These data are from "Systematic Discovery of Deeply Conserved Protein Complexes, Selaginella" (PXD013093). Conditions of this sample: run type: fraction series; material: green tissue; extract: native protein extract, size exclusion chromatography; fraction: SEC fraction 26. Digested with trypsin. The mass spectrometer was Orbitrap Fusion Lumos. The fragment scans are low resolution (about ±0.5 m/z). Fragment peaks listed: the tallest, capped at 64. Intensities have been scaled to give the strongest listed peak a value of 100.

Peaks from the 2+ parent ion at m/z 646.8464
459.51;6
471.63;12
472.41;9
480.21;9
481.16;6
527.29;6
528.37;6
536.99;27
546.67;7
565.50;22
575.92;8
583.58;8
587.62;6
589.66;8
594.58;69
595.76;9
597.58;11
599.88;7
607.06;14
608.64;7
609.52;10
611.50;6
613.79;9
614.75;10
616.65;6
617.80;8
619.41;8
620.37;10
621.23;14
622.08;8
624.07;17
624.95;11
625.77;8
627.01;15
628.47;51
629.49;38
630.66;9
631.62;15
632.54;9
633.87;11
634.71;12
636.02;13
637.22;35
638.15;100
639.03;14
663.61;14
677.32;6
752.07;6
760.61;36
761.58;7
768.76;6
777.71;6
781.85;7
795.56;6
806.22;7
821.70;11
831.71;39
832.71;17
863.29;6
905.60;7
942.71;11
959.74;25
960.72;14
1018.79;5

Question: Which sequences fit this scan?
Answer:
1. YGIQADADAIKK (99%)

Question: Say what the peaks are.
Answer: y4+ 459.51 | y10++ 536.99 | p-H2O++ 638.15 | y7+ 760.61 | y7+ M+1 761.58 | y8+ 831.71 | y8+ M+1 832.71 | b9+ 905.60 | y9+ 959.74 | y9+ M+1 960.72 | b10+ 1018.79